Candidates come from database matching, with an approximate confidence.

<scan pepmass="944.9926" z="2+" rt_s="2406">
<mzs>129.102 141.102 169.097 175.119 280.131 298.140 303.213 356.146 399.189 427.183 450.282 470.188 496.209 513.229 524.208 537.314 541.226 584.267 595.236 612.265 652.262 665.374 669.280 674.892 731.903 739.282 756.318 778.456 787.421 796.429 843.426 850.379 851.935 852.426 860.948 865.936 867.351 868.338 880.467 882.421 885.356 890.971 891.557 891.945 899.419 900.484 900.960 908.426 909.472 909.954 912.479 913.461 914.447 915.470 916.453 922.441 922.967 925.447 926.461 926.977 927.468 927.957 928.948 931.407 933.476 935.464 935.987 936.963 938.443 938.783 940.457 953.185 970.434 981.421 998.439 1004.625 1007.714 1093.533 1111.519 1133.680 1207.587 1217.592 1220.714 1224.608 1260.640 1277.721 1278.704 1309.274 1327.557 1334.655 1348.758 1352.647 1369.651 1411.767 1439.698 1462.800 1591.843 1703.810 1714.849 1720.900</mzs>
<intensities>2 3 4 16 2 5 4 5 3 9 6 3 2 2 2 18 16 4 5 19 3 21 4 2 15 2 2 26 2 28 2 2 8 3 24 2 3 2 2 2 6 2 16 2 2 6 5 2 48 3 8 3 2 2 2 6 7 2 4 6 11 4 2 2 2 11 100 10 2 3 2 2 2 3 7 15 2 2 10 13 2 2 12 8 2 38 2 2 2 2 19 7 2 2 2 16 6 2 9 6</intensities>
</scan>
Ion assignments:
  175.119 y1 +R
  303.213 y2 +K
  450.282 y3 +F
  537.314 y4 +S
  665.374 y5 +Q
  778.456 y6 +L
  1004.625 y8 +LL
  1133.680 y9 +E
  1220.714 y10 +S
  1277.721 y11 +G
  1348.758 y12 +A
  674.892 y12(2+)
  1462.800 y13 +N
  731.903 y13(2+)
  1591.843 y14 +E
  796.429 y14(2+)
  1720.900 y15 +E
  860.948 y15(2+)
  909.472 y16(2+) +P
  169.097 b2 +AP
  298.140 b3 +E
  427.183 b4 +E
  541.226 b5 +N
  612.265 b6 +A
  669.280 b7 +G
  756.318 b8 +S
  885.356 b9 +E
  998.439 b10 +L
  1111.519 b11 +L
  1224.608 b12 +L
  1439.698 b14 +QS
  1714.849 b16 +FK
  787.421 y14-H2O(2+)
  851.935 y15-H2O(2+)
  852.426 y15-NH3(2+)
  900.960 y16-NH3(2+)
  280.131 b3-H2O
  595.236 b6-NH3
  652.262 b7-NH3
  739.282 b8-NH3
  867.351 b9-H2O
  868.338 b9-NH3
  981.421 b10-NH3
  1207.587 b12-NH3
  1334.655 b13-H2O
  141.102 a2
  399.189 a4
  513.229 a5
  584.267 a6
  935.987 p-H2O(2+)
  356.146 int PEE
  470.188 int PEEN
Candidate: APEENAGSELLLQSFKR
Est. probability: 99%
Alternatives: none
Elemental formula: C82H133N23O28 | Matched intensity: 78% | Precursor neutral mass: 1887.971 Da | Stretches of unproven order: none

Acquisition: Sample details: run type: standard. How were the ions fragmented? By HCD. Sample: chemically synthesised peptides.